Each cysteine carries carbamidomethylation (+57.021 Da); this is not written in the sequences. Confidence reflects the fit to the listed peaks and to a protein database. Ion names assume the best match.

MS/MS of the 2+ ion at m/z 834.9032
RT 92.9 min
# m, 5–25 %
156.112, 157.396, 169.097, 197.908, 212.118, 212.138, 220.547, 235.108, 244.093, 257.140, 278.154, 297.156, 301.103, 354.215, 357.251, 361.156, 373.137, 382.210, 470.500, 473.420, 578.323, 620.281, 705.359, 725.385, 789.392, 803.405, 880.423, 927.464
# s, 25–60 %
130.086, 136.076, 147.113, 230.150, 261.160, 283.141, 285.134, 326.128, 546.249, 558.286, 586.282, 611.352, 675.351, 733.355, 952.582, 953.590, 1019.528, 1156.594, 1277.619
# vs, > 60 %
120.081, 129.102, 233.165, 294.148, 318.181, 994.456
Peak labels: y1 +K at 147.113 | y2 +M(ox) at 294.148 | y6 at 675.351 | y7 +N at 789.392 | b2 +FI at 261.160 | b3 +G at 318.181 | b5 +MH at 586.282 | b6 +F at 733.355 | b7 +F at 880.423 | b8 +N at 994.456 | y1-H2O at 129.102 | y1-NH3 at 130.086 | y2-CH4SO at 230.150 | y6-CH4SO at 611.352 | y9-CH4SO at 1019.528 | y10-CH4SO at 1156.594 | a2 at 233.165 | a5 at 558.286 | internal-PA at 169.097 | internal-HF-CO at 257.140 | internal-NPA at 283.141 | internal-HF at 285.134 | internal-GMH at 326.128 | internal-NVM(ox) at 361.156 | internal-PANV at 382.210 | internal-HFFN at 546.249 | imm F at 120.081
Top candidate: FIGMHFFNPANVM(ox)K (confidence 0.99)
Modified residues: oxidation on M13
Calculated mass: 1667.7952 Da
Matched intensity: 69%
Bonds covered: 8 of 13
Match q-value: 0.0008
Stretches of unproven order: F1-I2, M4-H5, P9-V12

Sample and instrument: Sample details: organism: Clostridium kluyveri-dominated enrichment culture; material: cell pellet; medium: mineral medium. The digest was prepared with trypsin. Setup: Q Exactive, HCD.